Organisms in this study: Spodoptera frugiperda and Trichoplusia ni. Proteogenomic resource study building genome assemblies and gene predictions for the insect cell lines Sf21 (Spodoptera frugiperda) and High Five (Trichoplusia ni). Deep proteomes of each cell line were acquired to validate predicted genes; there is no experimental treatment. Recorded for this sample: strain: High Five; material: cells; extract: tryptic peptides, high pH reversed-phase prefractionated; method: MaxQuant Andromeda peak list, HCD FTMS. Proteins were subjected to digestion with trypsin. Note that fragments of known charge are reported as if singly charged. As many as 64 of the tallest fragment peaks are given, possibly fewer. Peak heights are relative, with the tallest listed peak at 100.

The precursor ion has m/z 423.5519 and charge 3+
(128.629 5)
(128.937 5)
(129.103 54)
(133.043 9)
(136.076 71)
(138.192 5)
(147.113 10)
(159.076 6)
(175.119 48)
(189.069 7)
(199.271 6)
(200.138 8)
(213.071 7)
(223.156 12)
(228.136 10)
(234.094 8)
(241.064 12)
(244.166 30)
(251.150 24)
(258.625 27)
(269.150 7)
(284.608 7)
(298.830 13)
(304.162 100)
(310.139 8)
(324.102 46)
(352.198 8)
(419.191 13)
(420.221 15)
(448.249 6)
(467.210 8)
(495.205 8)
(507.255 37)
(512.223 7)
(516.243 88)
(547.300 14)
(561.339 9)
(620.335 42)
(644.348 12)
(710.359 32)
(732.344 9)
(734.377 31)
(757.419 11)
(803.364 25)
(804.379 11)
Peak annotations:
175.119	y1 +R
304.162	y2 +E
419.191	y3 +D
516.243	y4 +P
258.625	y4++
644.348	y5 +K
757.419	y6 +L
298.830	y7+++ +H
512.223	b4
133.043	a1
234.094	a2
352.198	internal-TLH
Best candidate: C[Carbamidomethyl]TLHLKPDER
Est. probability: 99%
Other possibilities: none in contention
Modified residues: carbamidomethylation on C1
Matched intensity: 37%
Bonds covered: 7 of 9
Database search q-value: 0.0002
Order not shown by the fragments: C1-L3